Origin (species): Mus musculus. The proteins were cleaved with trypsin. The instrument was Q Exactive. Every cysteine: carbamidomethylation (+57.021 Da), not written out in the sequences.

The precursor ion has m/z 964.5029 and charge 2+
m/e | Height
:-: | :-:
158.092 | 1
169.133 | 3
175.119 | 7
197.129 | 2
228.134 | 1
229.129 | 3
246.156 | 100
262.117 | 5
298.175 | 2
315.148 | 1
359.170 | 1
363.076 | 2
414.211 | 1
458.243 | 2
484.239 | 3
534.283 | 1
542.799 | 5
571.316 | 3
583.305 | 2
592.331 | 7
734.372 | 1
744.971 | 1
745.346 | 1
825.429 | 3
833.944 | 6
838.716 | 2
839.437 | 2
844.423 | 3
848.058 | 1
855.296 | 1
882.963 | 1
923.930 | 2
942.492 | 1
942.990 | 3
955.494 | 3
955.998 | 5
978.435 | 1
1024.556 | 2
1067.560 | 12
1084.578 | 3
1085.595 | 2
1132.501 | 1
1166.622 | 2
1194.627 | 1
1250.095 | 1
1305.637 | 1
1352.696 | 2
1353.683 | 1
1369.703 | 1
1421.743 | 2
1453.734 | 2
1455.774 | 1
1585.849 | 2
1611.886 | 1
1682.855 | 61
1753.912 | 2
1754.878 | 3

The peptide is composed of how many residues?
Residues: 17.

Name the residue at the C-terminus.
Arginine (R).

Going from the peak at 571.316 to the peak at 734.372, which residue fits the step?
The gap equals 163.056 and corresponds to tyrosine (Y), which has a residue mass of 163.063.

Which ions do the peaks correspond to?
158.09 y1-NH3
169.13 int PV-CO
175.12 y1
197.13 int PV
229.13 y2-NH3
246.16 y2
262.12 b2
298.18 int PVT
359.17 b3
458.24 b4
484.24 int PVTGE
534.28 y9-NH3(2+)
542.80 y9(2+)
571.32 y5
583.31 int PVTGEV
592.33 y10(2+)
734.37 y6
745.35 b7
825.43 y15-NH3(2+)
833.94 y15(2+)
844.42 b8
955.49 prec-H2O(2+)
956.00 prec-NH3(2+)
1067.56 y9-NH3
1084.58 y9
1166.62 y10-NH3
1194.63 b11
1352.70 y12-NH3
1369.70 y12
1453.73 y13-NH3
1682.86 b15
1753.91 b16

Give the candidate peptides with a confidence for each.
1. FNPVTGEVPPRYPLDAR (prob. 99%)

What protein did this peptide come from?
Hemopexin (Hpx, Q91X72), residues 208 to 224; it is shared, with other genes numbering 1.